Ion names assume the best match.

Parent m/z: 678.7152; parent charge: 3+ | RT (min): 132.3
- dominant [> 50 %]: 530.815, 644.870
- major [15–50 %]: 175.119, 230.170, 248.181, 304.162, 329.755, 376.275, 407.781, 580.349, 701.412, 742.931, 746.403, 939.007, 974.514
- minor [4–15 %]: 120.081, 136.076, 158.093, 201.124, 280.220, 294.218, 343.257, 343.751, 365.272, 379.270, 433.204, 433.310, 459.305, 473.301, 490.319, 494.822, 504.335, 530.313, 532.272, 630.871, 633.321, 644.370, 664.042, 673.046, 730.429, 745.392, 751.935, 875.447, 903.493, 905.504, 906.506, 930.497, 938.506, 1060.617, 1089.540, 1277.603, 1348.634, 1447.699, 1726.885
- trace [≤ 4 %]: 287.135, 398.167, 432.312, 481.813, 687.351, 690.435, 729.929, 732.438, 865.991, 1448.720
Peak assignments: y1-NH3 158.093, y1 175.119, int TV 201.124, cleaved tag 230.170, y2-NH3 287.135, b1^2+ 294.218, y2 304.162, b2^2+ 343.751, b3^2+ 379.270, b4^2+ 407.781, y3 433.204, b5^2+ 473.301, b6^2+ 530.815, y4 532.272, b7^2+ 580.349, y5 633.321, b8^2+ 644.870, b9^2+ 701.412, b10-H2O^2+ 742.931, y6 746.403, b10^2+ 751.935, b12^2+ 865.991, y7 875.447, y8 974.514, b6 1060.617, y9 1089.540, y11 1277.603, y12 1348.634, y13 1447.699
Peptide call: [TMT6plex]-K[TMT6plex]VAGMDVELTVEER
Reliability: 99%
Modifications: a TMT 6/10/11-plex tag on the N-terminus and a TMT 6/10/11-plex tag on K1 | Molecular formula: C82[13C]8H154N20[15N]2O28S | Theoretical neutral mass: 2033.1233 Da | Precursor mass error: +0.2 ppm | Intensity explained: 68% | Bonds covered: 13 of 13 | From protein: 14-3-3 protein epsilon (YWHAE, P62258) | Position in protein: 29-42 | Measured neutral mass: 2033.124 Da | Residues whose order the peaks leave open: none

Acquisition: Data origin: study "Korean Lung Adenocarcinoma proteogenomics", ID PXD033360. The biological source of the sample is Homo sapiens. Sample conditions: material: lung tissue; clinical group: never-smoker lung adenocarcinoma without EGFR or ALK alteration; extract: tryptic peptides, high-pH reversed-phase fraction, global proteome; fraction: 10. Digestion was done with trypsin. Measured on Q Exactive (HCD).